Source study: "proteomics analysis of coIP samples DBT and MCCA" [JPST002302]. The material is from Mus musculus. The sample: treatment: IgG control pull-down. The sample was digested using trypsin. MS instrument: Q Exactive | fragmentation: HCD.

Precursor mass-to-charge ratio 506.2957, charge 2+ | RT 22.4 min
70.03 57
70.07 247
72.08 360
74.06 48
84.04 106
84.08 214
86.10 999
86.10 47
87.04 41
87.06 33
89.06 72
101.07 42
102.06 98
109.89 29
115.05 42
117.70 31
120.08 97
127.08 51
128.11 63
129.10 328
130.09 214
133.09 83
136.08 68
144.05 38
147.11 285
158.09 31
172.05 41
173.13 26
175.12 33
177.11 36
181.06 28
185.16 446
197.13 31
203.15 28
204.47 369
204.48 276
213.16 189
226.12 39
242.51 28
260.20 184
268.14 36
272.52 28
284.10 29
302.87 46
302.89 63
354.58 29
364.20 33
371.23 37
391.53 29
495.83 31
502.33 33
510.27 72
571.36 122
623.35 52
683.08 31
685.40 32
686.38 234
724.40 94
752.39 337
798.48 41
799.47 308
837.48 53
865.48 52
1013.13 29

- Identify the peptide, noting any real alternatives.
  * (-17.03)-QRLEIELK (prob. 95%)

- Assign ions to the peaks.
  86.10  imm L/I
752.39  b6
129.10  y1-H2O
147.11  y1
130.09  y1-NH3
84.08  imm K-NH3
260.20  y2
84.04  a1
102.06  imm E
724.40  a6
510.27  b4
623.35  b5
865.48  b7
101.07  imm Q
371.23  y3-H2O
268.14  b2
502.33  y4
364.20  b3-NH3

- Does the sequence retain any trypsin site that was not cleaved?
  1 left uncut: after R2.

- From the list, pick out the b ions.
  b2, b4, b5, b6 and b7.